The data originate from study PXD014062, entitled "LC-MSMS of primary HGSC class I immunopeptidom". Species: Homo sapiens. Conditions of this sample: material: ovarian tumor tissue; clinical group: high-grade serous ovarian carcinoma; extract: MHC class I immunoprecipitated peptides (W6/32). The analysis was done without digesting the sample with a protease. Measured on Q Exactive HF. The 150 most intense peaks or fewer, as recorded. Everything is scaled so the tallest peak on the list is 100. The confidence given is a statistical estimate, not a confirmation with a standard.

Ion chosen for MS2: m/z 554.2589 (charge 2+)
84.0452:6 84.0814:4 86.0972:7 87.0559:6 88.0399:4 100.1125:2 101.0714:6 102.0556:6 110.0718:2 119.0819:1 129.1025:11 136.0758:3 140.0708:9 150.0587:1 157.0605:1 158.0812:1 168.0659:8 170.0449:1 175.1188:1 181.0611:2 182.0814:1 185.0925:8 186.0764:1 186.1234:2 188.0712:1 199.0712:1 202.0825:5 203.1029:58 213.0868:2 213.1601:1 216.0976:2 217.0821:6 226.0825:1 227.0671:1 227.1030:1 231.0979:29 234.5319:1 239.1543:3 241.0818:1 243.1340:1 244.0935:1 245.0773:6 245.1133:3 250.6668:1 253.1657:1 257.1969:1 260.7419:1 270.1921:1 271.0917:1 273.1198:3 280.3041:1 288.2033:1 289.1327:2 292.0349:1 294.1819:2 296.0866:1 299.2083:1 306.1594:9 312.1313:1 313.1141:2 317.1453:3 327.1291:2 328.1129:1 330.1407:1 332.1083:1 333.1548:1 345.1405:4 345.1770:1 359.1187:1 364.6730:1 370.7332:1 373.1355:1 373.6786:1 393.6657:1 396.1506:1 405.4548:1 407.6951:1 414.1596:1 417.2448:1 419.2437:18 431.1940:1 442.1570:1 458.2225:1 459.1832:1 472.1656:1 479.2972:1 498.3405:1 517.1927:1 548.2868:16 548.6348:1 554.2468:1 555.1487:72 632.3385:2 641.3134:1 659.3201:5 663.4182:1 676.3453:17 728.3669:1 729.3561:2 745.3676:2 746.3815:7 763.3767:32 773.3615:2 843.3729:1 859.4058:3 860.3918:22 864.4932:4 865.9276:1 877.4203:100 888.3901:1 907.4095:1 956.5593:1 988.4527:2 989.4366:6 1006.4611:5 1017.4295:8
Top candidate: TENSQELRM [firm]
Mods: none; Precursor error: +0.6 ppm; Share of listed intensity explained: 64%; Cleavages seen: 8 of 8; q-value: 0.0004; Protein: Transmembrane protease serine 4 (TMPRSS4, Q9NRS4); Residues the ladder does not order: none
Interpreted peaks: 84.0452 imm. E-H2O, 86.0972 imm. L/I, 87.0559 imm. N, 101.0714 imm. Q, 102.0556 imm. E, 150.0587 y1, 202.0825 internal NS, 203.1029 a2, 213.0868 b2-H2O, 216.0976 internal SQ, 226.0825 internal EN-H2O, 231.0979 b2, 243.1340 internal EL, 244.0935 internal EN, 270.1921 internal LR, 289.1327 y2-NH3, 306.1594 y2, 312.1313 internal NSQ-H2O, 317.1453 a3, 327.1291 b3-H2O, 328.1129 b3-NH3, 330.1407 internal NSQ, 345.1405 b3, 373.6786 y6-NH3^2, 414.1596 b4-H2O, 419.2437 y3, 458.2225 internal SQEL, 459.1832 internal ENSQ, 548.2868 y4, 659.3201 y5-NH3, 676.3453 y5, 745.3676 y6-H2O, 763.3767 y6, 859.4058 y7-H2O, 860.3918 y7-NH3, 877.4203 y7, 988.4527 y8-H2O, 989.4366 y8-NH3, 1006.4611 y8